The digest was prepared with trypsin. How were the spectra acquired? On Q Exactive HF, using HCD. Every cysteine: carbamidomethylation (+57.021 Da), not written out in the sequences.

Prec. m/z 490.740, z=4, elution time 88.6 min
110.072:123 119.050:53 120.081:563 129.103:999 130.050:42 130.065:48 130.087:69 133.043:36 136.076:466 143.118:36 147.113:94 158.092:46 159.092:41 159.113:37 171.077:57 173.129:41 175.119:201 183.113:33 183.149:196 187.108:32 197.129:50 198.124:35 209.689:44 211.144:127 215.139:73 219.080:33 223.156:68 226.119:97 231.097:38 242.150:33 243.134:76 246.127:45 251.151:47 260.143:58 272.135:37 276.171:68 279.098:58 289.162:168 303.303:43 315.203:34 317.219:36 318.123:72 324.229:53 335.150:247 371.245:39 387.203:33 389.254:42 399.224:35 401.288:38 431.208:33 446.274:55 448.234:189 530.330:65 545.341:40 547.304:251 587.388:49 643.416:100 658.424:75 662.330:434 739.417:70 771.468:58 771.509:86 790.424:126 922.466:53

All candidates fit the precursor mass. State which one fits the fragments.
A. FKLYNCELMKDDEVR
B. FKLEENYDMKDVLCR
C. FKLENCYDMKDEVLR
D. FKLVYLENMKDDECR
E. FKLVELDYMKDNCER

FKLEENYDMKDVLCR, labeled B.

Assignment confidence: 99%
Labelled peaks:
120.081,imm F
133.043,imm C(cam)
136.076,imm Y
158.092,y1-NH3
175.119,y1
215.139,int. LE-CO
243.134,int. LE
260.143,int. MK
276.171,b2
279.098,int. YD
318.123,y2-NH3
335.150,y2
371.245,b3-H2O
387.203,y6-NH3^2+
389.254,b3
431.208,y3-NH3
448.234,y3
547.304,y4
662.330,y5
790.424,y6